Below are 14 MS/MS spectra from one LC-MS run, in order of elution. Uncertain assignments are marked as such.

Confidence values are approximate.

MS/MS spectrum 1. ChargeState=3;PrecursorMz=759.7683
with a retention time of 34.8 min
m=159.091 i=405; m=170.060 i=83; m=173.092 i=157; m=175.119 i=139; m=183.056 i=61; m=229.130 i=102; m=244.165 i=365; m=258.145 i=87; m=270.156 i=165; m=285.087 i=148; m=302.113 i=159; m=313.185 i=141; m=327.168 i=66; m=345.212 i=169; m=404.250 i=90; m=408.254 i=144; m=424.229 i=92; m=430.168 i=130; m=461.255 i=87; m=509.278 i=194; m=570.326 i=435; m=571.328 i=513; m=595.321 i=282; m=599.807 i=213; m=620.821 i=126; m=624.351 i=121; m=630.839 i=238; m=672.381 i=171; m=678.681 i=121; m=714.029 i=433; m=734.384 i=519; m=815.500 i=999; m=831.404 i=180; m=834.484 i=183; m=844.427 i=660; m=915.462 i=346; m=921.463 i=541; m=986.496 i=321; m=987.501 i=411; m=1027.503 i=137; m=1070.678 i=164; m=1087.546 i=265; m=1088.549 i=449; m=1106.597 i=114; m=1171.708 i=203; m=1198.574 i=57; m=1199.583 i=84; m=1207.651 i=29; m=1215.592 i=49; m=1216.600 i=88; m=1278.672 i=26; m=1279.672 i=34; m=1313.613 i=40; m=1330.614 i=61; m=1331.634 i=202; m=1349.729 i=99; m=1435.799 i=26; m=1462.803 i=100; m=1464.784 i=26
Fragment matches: -
What it could be: no peptide assigned

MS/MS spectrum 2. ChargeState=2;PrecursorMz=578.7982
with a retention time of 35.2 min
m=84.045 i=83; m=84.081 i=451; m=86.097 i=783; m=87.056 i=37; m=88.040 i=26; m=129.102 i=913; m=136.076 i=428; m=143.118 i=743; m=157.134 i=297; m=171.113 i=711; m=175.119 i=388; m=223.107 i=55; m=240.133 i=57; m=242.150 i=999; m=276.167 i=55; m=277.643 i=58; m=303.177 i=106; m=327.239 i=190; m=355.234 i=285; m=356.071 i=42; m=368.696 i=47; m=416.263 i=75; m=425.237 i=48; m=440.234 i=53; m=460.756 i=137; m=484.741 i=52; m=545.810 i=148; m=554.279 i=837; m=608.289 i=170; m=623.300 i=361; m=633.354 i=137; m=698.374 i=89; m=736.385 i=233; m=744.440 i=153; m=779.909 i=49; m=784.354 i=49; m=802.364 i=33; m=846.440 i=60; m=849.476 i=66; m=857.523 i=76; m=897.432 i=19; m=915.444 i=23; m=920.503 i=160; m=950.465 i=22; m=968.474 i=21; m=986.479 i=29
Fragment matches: 175.119 -> y1 +R; 303.177 -> y2 +Q; 440.234 -> y3 +H; 554.279 -> y4 +N; 802.364 -> y6 +LC[Dioxidation]; 915.444 -> y7 +I; 986.479 -> y8 +A; 171.113 -> b2 +AV; 242.150 -> b3 +A; 355.234 -> b4 +I; 143.118 -> a2; 327.239 -> a4; 84.045 -> imm Q-NH3; 86.097 -> imm L/I; 87.056 -> imm N
What it could be:
1. AVAILC[Dioxidation]NHQR (very likely, 90%)
Calculated mass: 1155.5819 Da | Bonds covered: 7 of 9 | Stretches of unproven order: A1-V2, L5-C6

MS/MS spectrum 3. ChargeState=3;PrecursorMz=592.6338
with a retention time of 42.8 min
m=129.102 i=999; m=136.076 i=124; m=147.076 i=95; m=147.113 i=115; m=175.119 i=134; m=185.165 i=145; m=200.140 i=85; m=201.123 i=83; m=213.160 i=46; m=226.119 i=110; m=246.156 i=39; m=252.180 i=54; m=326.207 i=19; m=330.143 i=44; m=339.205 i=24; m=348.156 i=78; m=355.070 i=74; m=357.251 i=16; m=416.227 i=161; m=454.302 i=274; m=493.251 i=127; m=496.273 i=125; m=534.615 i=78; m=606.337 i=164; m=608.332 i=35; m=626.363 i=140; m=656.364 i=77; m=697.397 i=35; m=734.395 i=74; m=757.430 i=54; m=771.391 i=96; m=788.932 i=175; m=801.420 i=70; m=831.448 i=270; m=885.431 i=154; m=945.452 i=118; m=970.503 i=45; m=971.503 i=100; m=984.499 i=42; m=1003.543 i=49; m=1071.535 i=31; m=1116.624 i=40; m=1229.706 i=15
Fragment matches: 175.119 -> y1 +R; 493.251 -> y4 +GFN; 606.337 -> y5 +L; 734.395 -> y6 +Q; 831.448 -> y7 +P; 416.227 -> y7^2+; 496.273 -> y12^3+; 801.420 -> y13^2+ +N[Deamidated]; 534.615 -> y13^3+; 945.452 -> b8; 147.076 -> a2; 339.205 -> PQL internal
What it could be:
1. SSN[Deamidated]GRQWKPQLGFNR (likely, 70%)
2. SSNGRQ[Deamidated]WKPQLGFNR (long shot, 15%)
The fragments leave the site open.

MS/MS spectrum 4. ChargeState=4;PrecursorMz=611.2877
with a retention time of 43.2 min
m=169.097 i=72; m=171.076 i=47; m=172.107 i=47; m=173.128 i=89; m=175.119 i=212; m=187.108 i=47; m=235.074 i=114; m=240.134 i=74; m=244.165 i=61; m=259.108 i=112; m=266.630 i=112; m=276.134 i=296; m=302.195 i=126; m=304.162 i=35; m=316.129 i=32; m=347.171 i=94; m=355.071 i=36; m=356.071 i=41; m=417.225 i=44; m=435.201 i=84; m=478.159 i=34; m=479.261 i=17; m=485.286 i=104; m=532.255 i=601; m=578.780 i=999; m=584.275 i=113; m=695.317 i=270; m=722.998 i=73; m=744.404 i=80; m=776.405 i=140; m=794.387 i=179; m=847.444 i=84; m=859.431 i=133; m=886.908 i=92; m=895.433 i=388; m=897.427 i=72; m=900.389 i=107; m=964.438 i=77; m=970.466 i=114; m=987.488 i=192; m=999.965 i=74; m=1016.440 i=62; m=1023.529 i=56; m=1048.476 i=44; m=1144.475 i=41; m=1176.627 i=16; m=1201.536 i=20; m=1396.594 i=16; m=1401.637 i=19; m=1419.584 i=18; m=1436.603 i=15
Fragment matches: 175.119 -> y1 +R; 304.162 -> y2 +E; 435.201 -> y3 +M; 532.255 -> y4 +P; 266.630 -> y4^2+; 695.317 -> y5 +Y; 794.387 -> y6 +V; 895.433 -> y7 +T; 1023.529 -> y8 +K; 1048.476 -> y18^2+; 722.998 -> y19^3+ +A; 276.134 -> b2 +FQ; 347.171 -> b3 +A; 259.108 -> b2-NH3
What it could be:
1. FQAP[Oxidation]AKESCVE[Dehydrated]CQKTVYPMER (toss-up, 40%)

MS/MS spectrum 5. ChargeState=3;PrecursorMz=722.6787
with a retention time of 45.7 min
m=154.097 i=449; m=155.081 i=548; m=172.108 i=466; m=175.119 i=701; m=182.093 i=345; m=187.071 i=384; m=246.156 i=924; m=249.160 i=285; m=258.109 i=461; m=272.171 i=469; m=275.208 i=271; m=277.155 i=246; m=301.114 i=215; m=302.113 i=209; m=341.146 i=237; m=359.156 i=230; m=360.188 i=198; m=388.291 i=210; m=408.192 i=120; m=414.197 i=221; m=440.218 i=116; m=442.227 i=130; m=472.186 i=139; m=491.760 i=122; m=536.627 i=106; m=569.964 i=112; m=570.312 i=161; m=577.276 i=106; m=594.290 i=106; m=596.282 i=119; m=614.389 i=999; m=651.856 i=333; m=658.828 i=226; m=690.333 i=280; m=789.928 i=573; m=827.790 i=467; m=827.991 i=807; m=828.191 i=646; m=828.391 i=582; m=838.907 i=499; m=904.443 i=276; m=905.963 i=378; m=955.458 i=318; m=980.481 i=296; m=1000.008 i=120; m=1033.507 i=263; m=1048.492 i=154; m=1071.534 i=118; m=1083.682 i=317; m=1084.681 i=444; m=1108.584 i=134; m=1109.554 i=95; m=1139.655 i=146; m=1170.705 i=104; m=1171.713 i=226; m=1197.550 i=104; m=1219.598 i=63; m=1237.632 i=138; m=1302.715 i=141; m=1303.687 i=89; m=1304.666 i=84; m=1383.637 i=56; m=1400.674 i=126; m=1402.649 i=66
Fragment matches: 275.208 -> y2 +KK; 388.291 -> y3 +L; 614.389 -> y5 +PE; 980.481 -> y8 +ANT[Phospho]; 1108.584 -> y9 +K; 1237.632 -> y10 +E; 1400.674 -> y11 +Y; 838.907 -> y13^2+ +YL; 904.443 -> y14^2+ +M; 258.109 -> b3 +AGE; 359.156 -> b4 +T; 1139.655 -> y10-H3PO4; 1219.598 -> y10-H2O; 1302.715 -> y11-H3PO4; 1383.637 -> y11-NH3; 651.856 -> y11-H3PO4^2+; 789.928 -> y13-H3PO4^2+; 905.963 -> y15-H3PO4^2+; 341.146 -> b4-H2O; 472.186 -> b5-H2O; 408.192 -> MYL internal; 440.218 -> YLY internal
What it could be:
1. AGETMYLYEKANT[Phospho]PELKK (very likely, 95%)
Calculated mass: 2165.0116 Da | Bonds covered: 10 of 17 | Stretches of unproven order: A1-E3, Y6-L7, A11-T13, P14-E15

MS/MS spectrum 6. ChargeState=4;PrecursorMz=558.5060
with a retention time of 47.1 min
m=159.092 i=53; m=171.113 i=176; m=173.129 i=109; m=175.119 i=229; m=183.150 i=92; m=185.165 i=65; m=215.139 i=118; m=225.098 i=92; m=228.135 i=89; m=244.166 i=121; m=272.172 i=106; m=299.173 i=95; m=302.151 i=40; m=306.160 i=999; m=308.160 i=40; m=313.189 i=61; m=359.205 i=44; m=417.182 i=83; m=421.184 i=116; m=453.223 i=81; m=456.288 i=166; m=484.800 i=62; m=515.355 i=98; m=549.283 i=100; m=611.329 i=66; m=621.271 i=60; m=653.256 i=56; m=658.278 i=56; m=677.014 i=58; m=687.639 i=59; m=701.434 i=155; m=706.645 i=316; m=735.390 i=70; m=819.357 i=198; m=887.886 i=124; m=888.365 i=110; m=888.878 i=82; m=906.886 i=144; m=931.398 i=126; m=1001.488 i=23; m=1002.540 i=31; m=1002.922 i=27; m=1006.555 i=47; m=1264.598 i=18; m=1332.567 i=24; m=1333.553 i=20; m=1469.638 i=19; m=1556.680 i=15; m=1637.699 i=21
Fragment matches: 175.119 -> y1 +R; 1264.598 -> y11; 1637.699 -> y15; 819.357 -> y15^2+; 887.886 -> y16^2+ +H; 931.398 -> y17^2+ +S; 621.271 -> y17^3+; 687.639 -> y19^3+ +AQ; 706.645 -> y20^3+ +G; 171.113 -> b2 +IG; 1333.553 -> b14-H2O
What it could be:
1. IGAQSHGDNSCGIE[Dehydrated]IVCKDM[Oxidation]R (long shot, 10%)
2. IGAQSHGDNSCGIEIVCKD[Dehydrated]M[Oxidation]R (long shot, 10%)
3. IGAQSH[Oxidation]GDNSCGIE[Dehydrated]IVCKDMR (long shot, 5%)
4. IGAQSHGDNS[Dehydrated]CGIEIVCKDM[Oxidation]R (long shot, 5%)
The fragments leave the site open.

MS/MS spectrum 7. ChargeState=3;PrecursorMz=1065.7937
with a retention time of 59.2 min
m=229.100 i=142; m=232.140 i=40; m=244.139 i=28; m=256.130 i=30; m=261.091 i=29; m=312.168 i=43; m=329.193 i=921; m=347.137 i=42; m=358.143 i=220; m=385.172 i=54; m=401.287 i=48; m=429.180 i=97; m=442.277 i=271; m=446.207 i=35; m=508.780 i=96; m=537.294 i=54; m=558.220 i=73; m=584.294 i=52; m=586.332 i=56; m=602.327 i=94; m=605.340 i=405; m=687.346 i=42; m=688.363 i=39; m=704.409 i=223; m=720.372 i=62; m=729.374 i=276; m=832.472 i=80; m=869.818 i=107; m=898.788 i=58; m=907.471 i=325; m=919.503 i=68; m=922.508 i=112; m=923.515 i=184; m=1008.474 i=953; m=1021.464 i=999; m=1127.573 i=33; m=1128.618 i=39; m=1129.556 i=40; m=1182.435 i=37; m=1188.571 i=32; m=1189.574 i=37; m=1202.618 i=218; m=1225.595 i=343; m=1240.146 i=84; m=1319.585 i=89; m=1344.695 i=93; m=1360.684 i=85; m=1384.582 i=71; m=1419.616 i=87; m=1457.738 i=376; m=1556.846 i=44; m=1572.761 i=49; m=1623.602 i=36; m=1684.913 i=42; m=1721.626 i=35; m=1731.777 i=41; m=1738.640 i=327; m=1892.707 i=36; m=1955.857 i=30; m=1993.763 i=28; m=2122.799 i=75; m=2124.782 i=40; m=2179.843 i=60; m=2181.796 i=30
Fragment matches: 232.140 -> y2 +GR; 329.193 -> y3 +P; 442.277 -> y4 +L; 605.340 -> y5 +Y; 704.409 -> y6 +V; 832.472 -> y7 +Q; 919.503 -> y8 +S; 508.780 -> y9^2+ +P; 537.294 -> y10^2+ +G; 1202.618 -> y11 +E; 1360.684 -> y13 +GT; 1457.738 -> y14 +P; 729.374 -> y14^2+; 1572.761 -> y15 +D; 244.139 -> b2 +SR; 1623.602 -> b15; 1738.640 -> b16 +D; 869.818 -> b16^2+; 1892.707 -> b18 +PG; 1993.763 -> b19 +T; 2122.799 -> b20 +E; 2179.843 -> b21 +G; 312.168 -> y3-NH3; 720.372 -> y14-H2O^2+; 1721.626 -> b16-NH3; 256.130 -> PGT internal; 385.172 -> TGEP internal; 688.363 -> PSQVYL internal
What it could be:
1. SRTCE[Dehydrated]TGEPM[Oxidation]EAETCDPGTEGPSQVYLPGR (long shot, 15%)
2. SRTCETGE[Dehydrated]PM[Oxidation]EAETCDPGTEGPSQVYLPGR (long shot, 15%)
3. SRTCETGEPM[Oxidation]E[Dehydrated]AETCDPGTEGPSQVYLPGR (long shot, 15%)
4. SRTCETGEPM[Oxidation]EAE[Dehydrated]TCDPGTEGPSQVYLPGR (long shot, 15%)
The fragments leave the site open.

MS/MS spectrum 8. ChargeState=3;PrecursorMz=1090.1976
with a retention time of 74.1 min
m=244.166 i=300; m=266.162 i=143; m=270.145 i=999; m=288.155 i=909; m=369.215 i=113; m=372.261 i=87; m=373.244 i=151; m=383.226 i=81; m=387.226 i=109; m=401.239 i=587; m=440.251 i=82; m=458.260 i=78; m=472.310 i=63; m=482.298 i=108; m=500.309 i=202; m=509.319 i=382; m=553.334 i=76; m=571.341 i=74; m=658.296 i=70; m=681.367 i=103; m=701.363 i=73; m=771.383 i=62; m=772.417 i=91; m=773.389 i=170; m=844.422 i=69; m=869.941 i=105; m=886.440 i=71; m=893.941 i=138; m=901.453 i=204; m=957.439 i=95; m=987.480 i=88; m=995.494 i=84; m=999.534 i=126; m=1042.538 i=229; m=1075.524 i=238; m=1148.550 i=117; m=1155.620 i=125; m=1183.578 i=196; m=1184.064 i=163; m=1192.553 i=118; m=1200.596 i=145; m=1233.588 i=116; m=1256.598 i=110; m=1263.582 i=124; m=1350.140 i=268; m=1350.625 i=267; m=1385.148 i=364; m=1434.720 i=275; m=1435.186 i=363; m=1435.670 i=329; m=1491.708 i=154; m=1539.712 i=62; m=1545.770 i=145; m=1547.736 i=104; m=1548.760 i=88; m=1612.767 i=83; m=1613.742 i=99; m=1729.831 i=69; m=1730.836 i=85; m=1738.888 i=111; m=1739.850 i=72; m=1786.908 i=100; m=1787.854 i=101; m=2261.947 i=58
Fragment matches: -
What it could be: unidentified

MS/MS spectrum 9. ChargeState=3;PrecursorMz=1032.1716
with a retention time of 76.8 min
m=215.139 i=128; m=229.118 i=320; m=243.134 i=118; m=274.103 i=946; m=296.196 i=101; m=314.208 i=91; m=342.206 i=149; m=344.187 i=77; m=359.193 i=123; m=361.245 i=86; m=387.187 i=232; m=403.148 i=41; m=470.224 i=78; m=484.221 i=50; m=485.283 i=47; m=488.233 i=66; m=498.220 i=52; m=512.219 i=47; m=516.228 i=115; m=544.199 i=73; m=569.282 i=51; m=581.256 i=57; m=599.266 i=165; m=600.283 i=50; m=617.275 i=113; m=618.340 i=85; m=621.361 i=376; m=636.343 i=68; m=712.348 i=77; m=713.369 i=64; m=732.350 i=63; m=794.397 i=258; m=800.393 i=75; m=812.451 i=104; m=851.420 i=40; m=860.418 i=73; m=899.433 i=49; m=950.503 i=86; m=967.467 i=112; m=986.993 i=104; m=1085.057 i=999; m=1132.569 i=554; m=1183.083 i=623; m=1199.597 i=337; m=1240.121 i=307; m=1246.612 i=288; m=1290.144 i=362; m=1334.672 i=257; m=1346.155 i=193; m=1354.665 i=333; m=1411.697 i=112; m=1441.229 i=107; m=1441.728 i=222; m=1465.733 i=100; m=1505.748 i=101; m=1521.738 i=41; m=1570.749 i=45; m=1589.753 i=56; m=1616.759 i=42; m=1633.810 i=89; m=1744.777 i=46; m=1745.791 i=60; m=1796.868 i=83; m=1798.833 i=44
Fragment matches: 361.245 -> y3 +TLK; 621.361 -> y5 +PY; 1132.569 -> y10; 1246.612 -> y11 +N; 1505.748 -> y13 +MK; 1633.810 -> y14 +Q; 1796.868 -> y15 +Y; 967.467 -> y16^2+ +H; 1183.083 -> y20^2+; 1290.144 -> y22^2+ +TL; 1354.665 -> y23^2+ +E; 274.103 -> b3 +SDA; 387.187 -> b4 +L; 516.228 -> b5 +E; 617.275 -> b6 +T; 1589.753 -> b14; 1346.155 -> y23-NH3^2+; 498.220 -> b5-H2O; 599.266 -> b6-H2O; 712.348 -> b7-H2O; 359.193 -> a4; 488.233 -> a5; 215.139 -> TL internal; 243.134 -> LE internal
What it could be:
1. SDALETLGFLNHYQMKNPN[Ammonia-loss]GPYPYTLK (likely, 70%)

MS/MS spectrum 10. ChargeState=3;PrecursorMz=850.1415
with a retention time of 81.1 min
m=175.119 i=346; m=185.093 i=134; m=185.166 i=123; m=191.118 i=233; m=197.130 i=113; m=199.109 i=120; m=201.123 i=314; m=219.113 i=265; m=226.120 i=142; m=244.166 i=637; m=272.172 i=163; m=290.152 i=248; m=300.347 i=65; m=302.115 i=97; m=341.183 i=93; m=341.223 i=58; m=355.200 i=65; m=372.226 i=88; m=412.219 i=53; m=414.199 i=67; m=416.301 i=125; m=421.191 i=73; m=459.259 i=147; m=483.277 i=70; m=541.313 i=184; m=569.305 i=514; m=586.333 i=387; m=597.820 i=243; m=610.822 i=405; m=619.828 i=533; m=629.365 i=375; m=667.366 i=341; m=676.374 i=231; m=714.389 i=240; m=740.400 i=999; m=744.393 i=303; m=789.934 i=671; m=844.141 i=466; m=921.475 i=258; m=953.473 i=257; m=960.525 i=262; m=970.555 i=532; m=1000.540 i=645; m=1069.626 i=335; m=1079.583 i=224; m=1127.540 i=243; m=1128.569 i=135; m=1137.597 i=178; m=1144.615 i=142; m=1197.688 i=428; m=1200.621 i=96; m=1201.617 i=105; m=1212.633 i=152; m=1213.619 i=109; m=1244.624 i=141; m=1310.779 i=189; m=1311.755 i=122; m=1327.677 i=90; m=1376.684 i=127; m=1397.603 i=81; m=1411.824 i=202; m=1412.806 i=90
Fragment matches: 244.166 -> y2 +PK; 372.226 -> y3 +Q; 459.259 -> y4 +S; 629.365 -> y6 +GL; 744.393 -> y7 +D; 970.555 -> y9 +II; 1069.626 -> y10 +V; 1197.688 -> y11 +Q; 1310.779 -> y12 +L; 1411.824 -> y13 +T; 1000.540 -> b9; 1137.597 -> b10 +H; 569.305 -> b10^2+; 619.828 -> b11^2+ +T; 676.374 -> b12^2+ +L; 740.400 -> b13^2+ +Q; 789.934 -> b14^2+ +V; 960.525 -> b17^2+ +IID; 355.200 -> y3-NH3; 341.183 -> b6-H2O^2+; 610.822 -> b11-H2O^2+; 667.366 -> b12-H2O^2+; 1144.615 -> b21-NH3^2+; 844.141 -> parent-H2O^3+; 201.123 -> TV internal; 226.120 -> QP internal
What it could be:
1. TAERLQTTVHTLQVIIDGLSQPK (near certain, 99%)
Calculated mass: 2547.4021 Da | Bonds covered: 11 of 22 | Stretches of unproven order: T1-V9, G18-L19, P22-K23

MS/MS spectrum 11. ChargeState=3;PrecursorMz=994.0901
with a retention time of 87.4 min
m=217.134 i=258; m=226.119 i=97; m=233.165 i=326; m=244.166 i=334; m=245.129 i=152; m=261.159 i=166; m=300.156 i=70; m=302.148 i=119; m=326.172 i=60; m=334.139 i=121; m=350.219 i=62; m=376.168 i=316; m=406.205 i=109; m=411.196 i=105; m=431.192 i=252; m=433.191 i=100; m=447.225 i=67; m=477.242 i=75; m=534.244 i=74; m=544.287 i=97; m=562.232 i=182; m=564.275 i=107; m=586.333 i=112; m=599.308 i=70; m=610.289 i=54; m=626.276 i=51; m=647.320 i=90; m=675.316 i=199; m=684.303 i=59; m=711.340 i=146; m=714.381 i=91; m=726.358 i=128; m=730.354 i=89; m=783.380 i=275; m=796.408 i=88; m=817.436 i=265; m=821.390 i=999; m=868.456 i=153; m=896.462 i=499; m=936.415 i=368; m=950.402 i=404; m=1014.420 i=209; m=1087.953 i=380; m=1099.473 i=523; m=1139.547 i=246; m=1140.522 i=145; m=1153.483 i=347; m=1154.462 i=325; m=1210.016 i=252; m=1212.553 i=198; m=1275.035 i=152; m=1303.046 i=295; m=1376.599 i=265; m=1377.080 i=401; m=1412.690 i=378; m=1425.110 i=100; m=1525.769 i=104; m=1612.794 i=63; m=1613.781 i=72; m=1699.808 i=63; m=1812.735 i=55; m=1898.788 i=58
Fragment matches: 406.205 -> y4; 477.242 -> y5 +A; 564.275 -> y6 +S; 711.340 -> y7 +F; 1014.420 -> y20^2+; 1087.953 -> y21^2+ +F; 1153.483 -> y22^2+ +M; 1210.016 -> y23^2+ +L; 1303.046 -> y25^2+ +GE; 1376.599 -> y26^2+ +F; 1425.110 -> y27^2+ +P; 376.168 -> b3 +MPF; 433.191 -> b4 +G; 562.232 -> b5 +E; 675.316 -> b6 +L; 302.148 -> y3-NH3; 1812.735 -> y18-NH3; 1898.788 -> y19-H2O; 950.402 -> y19-NH3^2+; 647.320 -> a6; 300.156 -> GEL internal; 334.139 -> FGE internal; 431.192 -> PFGE internal; 447.225 -> FGEL internal
What it could be:
1. MPFGELMFE[Dehydrated]SSSSCGW[Oxidation]VHGVCFSASGSR (long shot, 30%)
2. MPFGELMFE[Dehydrated]SSSSCGWVH[Oxidation]GVCFSASGSR (long shot, 5%)
The fragments leave the site open.

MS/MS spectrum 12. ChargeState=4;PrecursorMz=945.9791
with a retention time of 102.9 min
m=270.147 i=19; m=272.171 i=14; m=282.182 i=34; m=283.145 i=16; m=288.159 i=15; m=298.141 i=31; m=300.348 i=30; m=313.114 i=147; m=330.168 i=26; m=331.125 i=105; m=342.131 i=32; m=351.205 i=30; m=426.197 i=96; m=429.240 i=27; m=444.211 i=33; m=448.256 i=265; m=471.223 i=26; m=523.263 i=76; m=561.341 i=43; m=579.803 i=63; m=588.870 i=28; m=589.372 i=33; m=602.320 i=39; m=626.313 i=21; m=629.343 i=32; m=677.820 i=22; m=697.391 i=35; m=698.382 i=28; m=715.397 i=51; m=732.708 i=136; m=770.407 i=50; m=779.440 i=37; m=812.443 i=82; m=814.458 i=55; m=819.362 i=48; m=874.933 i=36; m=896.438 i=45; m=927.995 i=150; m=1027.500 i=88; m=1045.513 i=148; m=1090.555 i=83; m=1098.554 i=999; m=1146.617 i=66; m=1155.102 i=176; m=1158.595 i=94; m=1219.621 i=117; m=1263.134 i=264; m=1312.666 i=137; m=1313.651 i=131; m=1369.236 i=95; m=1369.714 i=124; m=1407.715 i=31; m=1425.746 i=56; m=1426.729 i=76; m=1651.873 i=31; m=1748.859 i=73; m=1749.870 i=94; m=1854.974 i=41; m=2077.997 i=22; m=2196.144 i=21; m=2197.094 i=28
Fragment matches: 1045.513 -> y8; 523.263 -> y8^2+; 1158.595 -> y9 +L; 579.803 -> y9^2+; 1748.859 -> y16; 874.933 -> y16^2+; 1027.500 -> y8-H2O; 770.407 -> b8-H2O; 1749.870 -> y16 iso1
What it could be:
1. QAVPPPPTPPPPESLGGGDKLACGACGKLFS[Phospho]NMLILK (toss-up, 40%)

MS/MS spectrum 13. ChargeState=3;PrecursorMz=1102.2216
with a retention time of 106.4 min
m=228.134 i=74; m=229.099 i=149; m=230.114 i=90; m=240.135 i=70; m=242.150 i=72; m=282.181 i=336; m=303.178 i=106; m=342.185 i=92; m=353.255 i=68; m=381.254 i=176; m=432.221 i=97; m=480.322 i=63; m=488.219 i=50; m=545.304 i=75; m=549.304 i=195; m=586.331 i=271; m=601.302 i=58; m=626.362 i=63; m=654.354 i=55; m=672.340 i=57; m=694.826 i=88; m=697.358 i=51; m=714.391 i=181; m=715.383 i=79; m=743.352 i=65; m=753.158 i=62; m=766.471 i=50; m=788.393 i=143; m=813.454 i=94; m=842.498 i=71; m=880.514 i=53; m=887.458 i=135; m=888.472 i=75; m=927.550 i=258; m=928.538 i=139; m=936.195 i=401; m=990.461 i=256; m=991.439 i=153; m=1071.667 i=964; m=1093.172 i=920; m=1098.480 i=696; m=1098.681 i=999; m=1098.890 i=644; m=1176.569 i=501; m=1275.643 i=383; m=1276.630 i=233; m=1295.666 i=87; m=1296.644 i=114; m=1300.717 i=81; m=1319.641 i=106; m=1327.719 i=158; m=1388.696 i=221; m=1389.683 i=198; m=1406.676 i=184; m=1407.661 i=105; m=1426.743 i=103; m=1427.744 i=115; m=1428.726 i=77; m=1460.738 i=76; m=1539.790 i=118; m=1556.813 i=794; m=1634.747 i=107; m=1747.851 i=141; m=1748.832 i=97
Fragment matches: 303.178 -> y2 +QR; 432.221 -> y3 +E; 545.304 -> y4 +I; 788.393 -> y6 +NE; 887.458 -> y7 +V; 990.461 -> y8 +C; 1176.569 -> y10 +VS; 1275.643 -> y11 +V; 1556.813 -> y14 +PAI; 488.219 -> b5; 601.302 -> b6 +L; 672.340 -> b7 +A; 1319.641 -> b13; 1406.676 -> b14 +S; 1634.747 -> b16 +PM; 1747.851 -> b17 +I; 1539.790 -> y14-NH3; 282.181 -> IPA internal; 342.185 -> PMI internal; 381.254 -> PAIV internal; 480.322 -> PAIVV internal
What it could be:
1. IGEGMLADFVSQASPMIPAIVVSCVNEIEQR picked at isotope +1 (near certain, 99%)
Calculated mass: 3302.6349 Da | Bonds covered: 15 of 30 | Stretches of unproven order: I1-M5, D8-A13, P15-M16, P18-I20, V22-S23, N26-E27, Q30-R31

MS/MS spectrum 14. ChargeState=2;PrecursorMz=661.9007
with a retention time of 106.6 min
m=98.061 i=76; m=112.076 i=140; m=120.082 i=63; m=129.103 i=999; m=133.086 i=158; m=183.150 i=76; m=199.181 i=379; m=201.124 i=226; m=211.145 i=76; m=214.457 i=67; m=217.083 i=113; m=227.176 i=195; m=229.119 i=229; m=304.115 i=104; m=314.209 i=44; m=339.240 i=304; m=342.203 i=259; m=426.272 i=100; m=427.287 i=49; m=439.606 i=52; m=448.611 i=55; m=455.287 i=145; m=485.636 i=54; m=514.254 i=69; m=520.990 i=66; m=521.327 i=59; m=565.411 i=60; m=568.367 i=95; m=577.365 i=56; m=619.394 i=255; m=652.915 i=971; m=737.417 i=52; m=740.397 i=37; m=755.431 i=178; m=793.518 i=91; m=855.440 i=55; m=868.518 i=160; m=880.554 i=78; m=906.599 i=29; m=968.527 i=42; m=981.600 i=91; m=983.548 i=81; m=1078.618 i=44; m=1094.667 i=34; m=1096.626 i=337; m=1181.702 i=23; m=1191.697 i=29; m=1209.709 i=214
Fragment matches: -
What it could be: unknown

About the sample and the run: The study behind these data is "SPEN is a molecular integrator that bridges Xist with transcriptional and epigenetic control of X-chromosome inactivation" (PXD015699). This sample is of Mus musculus origin. The sample: material: nuclear extract; extract: GFP-trap immunoprecipitate. Cleaved with trypsin. The instrument in this experiment was Q Exactive HF-X; ions were fragmented by HCD.